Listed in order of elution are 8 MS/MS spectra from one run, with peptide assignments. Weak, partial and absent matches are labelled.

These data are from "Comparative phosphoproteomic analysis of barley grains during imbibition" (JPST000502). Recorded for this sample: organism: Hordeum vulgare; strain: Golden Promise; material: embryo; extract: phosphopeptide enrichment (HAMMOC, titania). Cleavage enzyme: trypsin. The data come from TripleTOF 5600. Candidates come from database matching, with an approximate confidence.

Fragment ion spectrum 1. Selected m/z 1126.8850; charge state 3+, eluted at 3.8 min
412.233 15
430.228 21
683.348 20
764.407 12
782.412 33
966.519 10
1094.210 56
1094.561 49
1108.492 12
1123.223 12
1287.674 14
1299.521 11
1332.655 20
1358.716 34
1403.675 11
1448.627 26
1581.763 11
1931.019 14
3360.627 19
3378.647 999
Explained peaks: 430.228 (y_4), 1448.627 (y_14), 683.348 (b_7), 782.412 (b_8 +V), 1287.674 (b_13), 1358.716 (b_14 +A), 1931.019 (b_20), 764.407 (b_8-H2O), 1094.210 (prec-H3PO4^3), 3378.647 (prec)
Peptide: KPEDAAAVPVTHAAPAPVHAPAPAAEEVSS[+79.9663]PDAK
Estimated confidence: 0.45
Close rivals: KPEDAAAVPVTHAAPAPVHAPAPAAEEVS[+79.9663]SPDAK 0.10
The peaks do not settle the modification site.
Measured neutral mass: 3377.633 Da

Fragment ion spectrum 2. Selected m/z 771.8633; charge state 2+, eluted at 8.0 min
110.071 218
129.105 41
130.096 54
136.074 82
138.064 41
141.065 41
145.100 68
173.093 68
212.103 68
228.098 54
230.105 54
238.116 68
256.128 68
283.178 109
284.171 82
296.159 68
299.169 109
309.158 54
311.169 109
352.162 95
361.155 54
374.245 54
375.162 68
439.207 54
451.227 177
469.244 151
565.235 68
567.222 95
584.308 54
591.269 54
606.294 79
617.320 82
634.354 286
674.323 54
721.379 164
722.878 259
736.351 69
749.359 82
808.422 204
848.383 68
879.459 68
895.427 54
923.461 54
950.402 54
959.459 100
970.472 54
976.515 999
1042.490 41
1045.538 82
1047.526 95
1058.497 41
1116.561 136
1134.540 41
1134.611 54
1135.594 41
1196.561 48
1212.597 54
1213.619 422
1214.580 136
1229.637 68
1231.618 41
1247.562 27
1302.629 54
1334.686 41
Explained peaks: 374.245 (y_3 +NLK), 634.354 (y_5 +PY), 721.379 (y_6 +S), 808.422 (y_7 +S), 879.459 (y_8 +A), 976.515 (y_9 +P), 736.351 (y_14^2), 567.222 (b_6), 617.320 (y_5-NH3), 1116.561 (y_11-H3PO4), 212.103 (b_3-H2O), 311.169 (b_4-H2O), 469.244 (b_6-H3PO4), 722.878 (prec-H3PO4^2), 136.074 (imm Y)
Peptide: AASVS[+79.9663]APASSPYNLK
Estimated confidence: 0.85
Close rivals: AAS[+79.9663]VSAPASSPYNLK 0.15
The peaks do not settle the modification site.
Calculated mass: 1541.7127 Da
Error: -0.4 ppm
Measured neutral mass: 1541.712 Da

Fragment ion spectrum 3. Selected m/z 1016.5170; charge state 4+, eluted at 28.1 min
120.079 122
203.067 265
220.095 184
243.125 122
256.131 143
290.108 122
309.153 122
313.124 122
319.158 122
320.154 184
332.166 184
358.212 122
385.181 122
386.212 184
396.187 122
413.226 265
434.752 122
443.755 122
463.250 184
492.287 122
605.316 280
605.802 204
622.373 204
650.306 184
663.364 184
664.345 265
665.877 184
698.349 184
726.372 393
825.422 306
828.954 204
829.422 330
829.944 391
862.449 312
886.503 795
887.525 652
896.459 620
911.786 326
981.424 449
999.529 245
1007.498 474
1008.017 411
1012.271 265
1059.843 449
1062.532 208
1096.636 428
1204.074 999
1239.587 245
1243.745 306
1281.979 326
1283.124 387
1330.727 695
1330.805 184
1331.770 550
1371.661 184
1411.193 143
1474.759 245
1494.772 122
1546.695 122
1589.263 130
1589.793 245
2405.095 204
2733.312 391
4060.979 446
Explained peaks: 332.166 (y_7^2), 1204.074 (y_23^2), 1239.587 (y_24^2 +A), 1283.124 (y_25^2 +S), 2733.312 (y_27 +PA), 911.786 (y_27^3), 1589.263 (y_31^2), 1059.843 (y_31^3), 886.503 (b_8), 443.755 (b_8^2), 492.287 (b_9^2 +P), 1096.636 (b_10 +I), 622.373 (b_11^2 +F), 1330.727 (b_12 +S), 665.877 (b_12^2), 828.954 (b_16^2), 434.752 (b_8-H2O^2), 1012.271 (prec-NH3^4), 358.212 (internal LPF), 120.079 (imm F)
Peptide: RLPFVSSVPIFSPASAPTLNDFAGHDYALVTEGGDSLSK
Estimated confidence: 0.60
Measured neutral mass: 4062.039 Da

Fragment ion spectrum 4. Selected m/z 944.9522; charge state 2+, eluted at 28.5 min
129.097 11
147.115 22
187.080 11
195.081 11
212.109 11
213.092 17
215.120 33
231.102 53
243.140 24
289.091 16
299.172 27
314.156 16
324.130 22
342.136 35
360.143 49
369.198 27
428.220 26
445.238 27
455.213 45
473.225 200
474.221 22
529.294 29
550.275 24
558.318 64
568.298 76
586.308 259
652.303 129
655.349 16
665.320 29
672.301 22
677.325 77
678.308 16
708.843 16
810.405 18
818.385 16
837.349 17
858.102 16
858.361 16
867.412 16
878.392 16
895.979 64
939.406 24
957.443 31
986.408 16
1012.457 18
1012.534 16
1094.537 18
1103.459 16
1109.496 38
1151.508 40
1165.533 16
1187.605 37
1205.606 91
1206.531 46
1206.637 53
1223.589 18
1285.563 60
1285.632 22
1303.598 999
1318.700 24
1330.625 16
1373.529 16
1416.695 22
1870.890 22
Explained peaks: 147.115 (y_1 +K), 529.294 (y_5), 1109.496 (y_10), 1206.531 (y_11 +P), 1303.598 (y_12 +P), 652.303 (y_12^2), 1416.695 (y_13 +L), 708.843 (y_13^2), 231.102 (b_2 +ET), 360.143 (b_3 +E), 473.225 (b_4 +L), 586.308 (b_5 +L), 1205.606 (y_12-H3PO4), 1285.563 (y_12-H2O), 1318.700 (y_13-H3PO4), 342.136 (b_3-H2O), 455.213 (b_4-H2O), 568.298 (b_5-H2O), 558.318 (a_5), 895.979 (prec-H3PO4^2)
Peptide: ETELLPPPNTST[+79.9663]PDAVK
Estimated confidence: 0.50
Close rivals: ETELLPPPNTS[+79.9663]TPDAVK 0.35; ETELLPPPNT[+79.9663]STPDAVK 0.15
The peaks do not settle the modification site.
Measured neutral mass: 1887.890 Da

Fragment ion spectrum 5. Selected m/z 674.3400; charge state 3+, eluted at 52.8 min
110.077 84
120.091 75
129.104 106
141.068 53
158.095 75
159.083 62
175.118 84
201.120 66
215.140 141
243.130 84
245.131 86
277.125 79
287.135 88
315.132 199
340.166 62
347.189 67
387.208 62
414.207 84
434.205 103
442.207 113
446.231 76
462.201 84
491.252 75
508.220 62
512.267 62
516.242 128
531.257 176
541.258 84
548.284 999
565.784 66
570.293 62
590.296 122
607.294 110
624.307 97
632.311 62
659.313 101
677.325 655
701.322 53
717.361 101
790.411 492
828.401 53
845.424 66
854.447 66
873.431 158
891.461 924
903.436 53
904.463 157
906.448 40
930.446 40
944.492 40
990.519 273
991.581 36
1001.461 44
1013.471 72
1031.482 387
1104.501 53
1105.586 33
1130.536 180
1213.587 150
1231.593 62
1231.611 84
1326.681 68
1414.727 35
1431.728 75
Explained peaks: 175.118 (y_1 +R), 548.284 (y_4 +PFE), 677.325 (y_5 +E), 790.411 (y_6 +L), 891.461 (y_7 +T), 446.231 (y_7^2), 990.519 (y_8 +V), 624.307 (y_10^2 +EQ), 1431.728 (y_12 +PS), 315.132 (b_3 +ADQ), 462.201 (b_4 +F), 590.296 (b_5 +K), 903.436 (b_8 +PSE), 1031.482 (b_9 +Q), 516.242 (b_9^2), 1130.536 (b_10 +V), 565.784 (b_10^2), 1231.593 (b_11 +T), 158.095 (y_1-NH3), 434.205 (y_3-NH3), 531.257 (y_4-NH3), 659.313 (y_5-H2O), 873.431 (y_7-H2O), 845.424 (y_14-NH3^2), 1013.471 (b_9-H2O), 1213.587 (b_11-H2O), 607.294 (b_11-H2O^2), 1326.681 (b_12-H2O), 287.135 (a_3), 215.140 (internal TL), 245.131 (internal PF)
Peptide: ADQFKPSEQVTLEPFER
Estimated confidence: 0.99
Calculated mass: 2019.9902 Da
Error: +4.0 ppm
Measured neutral mass: 2019.998 Da

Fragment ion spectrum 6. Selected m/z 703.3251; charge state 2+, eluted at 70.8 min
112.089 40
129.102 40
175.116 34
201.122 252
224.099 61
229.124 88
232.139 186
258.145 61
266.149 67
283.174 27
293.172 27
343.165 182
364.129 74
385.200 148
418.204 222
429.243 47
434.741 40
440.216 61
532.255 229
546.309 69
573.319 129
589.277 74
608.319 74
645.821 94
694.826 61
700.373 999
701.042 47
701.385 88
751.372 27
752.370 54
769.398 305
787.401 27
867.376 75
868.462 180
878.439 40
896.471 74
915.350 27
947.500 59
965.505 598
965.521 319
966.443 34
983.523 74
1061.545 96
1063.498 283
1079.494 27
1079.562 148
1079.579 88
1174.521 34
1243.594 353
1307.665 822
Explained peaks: 175.116 (y_1 +R), 232.139 (y_2 +G), 418.204 (y_4 +GE), 546.309 (y_5 +K), 700.373 (y_7 +PG), 867.376 (y_8 +S[+79.9663]), 966.443 (y_9 +V), 1063.498 (y_10 +P), 532.255 (y_10^2), 589.277 (y_11^2 +N), 645.821 (y_12^2 +I), 343.165 (b_3 +DIN), 440.216 (b_4 +P), 1174.521 (b_11), 769.398 (y_8-H3PO4), 385.200 (y_8-H3PO4^2), 868.462 (y_9-H3PO4), 434.741 (y_9-H3PO4^2), 965.521 (y_10-H3PO4), 1079.562 (y_11-H3PO4), 947.500 (b_10-H3PO4), 201.122 (a_2), 694.826 (prec-NH3^2), 364.129 (internal PVS[+79.9663])
Peptide: DINPVS[+79.9663]PGKGEGR
Estimated confidence: 0.99
Calculated mass: 1404.6399 Da
Error: -3.0 ppm
Measured neutral mass: 1404.636 Da

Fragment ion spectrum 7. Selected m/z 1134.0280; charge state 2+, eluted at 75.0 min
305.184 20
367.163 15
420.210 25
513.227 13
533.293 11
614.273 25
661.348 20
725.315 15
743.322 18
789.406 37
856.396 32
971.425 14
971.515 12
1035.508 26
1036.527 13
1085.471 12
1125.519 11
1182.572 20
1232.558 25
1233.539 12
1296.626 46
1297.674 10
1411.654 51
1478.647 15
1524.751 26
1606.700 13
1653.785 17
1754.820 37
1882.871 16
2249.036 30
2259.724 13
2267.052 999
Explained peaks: 305.184 (y_3 +GTK), 420.210 (y_4 +D), 533.293 (y_5 +L), 661.348 (y_6 +Q), 789.406 (y_7 +Q), 1035.508 (y_9 +M[+15.9949]V), 1182.572 (y_10 +F), 1296.626 (y_11 +N), 1411.654 (y_12 +D), 1524.751 (y_13 +L), 1653.785 (y_14 +E), 1754.820 (y_15 +T), 1882.871 (y_16 +Q), 513.227 (b_5), 614.273 (b_6 +T), 743.322 (b_7 +E), 856.396 (b_8 +L), 971.425 (b_9 +D), 1085.471 (b_10 +N), 1232.558 (b_11 +F), 1478.647 (b_13 +M[+15.9949]V), 1606.700 (b_14 +Q), 971.515 (y_9-CH4SO), 367.163 (b_4-H2O), 725.315 (b_7-H2O), 1125.519 (prec-NH3^2), 2267.052 (prec)
Peptide: DPTAQTELDNFM[+15.9949]VQQLDGTK
Estimated confidence: 0.90
Close rivals: DPTAQTELDNYMVQQLDGTK 0.05
Another sequence also explains some of the peaks.
Calculated mass: 2266.0423 Da
Error: -0.4 ppm
Measured neutral mass: 2266.041 Da

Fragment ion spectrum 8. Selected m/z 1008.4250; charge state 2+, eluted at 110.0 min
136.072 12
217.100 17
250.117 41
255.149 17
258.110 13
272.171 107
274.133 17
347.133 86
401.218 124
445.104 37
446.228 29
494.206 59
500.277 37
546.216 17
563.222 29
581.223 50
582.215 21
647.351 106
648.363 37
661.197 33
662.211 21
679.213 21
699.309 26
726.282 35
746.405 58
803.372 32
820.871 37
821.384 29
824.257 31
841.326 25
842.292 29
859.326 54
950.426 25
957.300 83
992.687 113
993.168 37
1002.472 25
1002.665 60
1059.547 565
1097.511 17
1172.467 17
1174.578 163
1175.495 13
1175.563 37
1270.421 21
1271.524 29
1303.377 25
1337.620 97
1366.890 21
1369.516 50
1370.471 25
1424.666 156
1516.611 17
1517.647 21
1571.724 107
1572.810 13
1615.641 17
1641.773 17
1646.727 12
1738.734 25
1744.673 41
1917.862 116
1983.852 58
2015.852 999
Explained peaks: 272.171 (y_2 +PR), 401.218 (y_3 +E), 500.277 (y_4 +V), 647.351 (y_5 +F), 746.405 (y_6 +V), 1059.547 (y_9 +PSE), 1174.578 (y_10 +D), 1337.620 (y_11 +Y), 1424.666 (y_12 +S), 1571.724 (y_13 +F), 1738.734 (y_14 +S[+79.9663]), 445.104 (b_3 +NYS[+79.9663]), 679.213 (b_5 +FS), 842.292 (b_6 +Y), 957.300 (b_7 +D), 1270.421 (b_10 +PSE), 1369.516 (b_11 +V), 1615.641 (b_13 +FV), 1744.673 (b_14 +E), 255.149 (y_2-NH3), 820.871 (y_14-H3PO4^2), 347.133 (b_3-H3PO4), 494.206 (b_4-H3PO4), 661.197 (b_5-H2O), 824.257 (b_6-H2O), 859.326 (b_7-H3PO4), 1172.467 (b_10-H3PO4), 1271.524 (b_11-H3PO4), 1517.647 (b_13-H3PO4), 1646.727 (b_14-H3PO4), 250.117 (a_2)
Peptide: NYS[+79.9663]FSYDPSEVFVEPR
Estimated confidence: 0.99
Calculated mass: 2014.8350 Da
Error: +0.2 ppm
Measured neutral mass: 2014.835 Da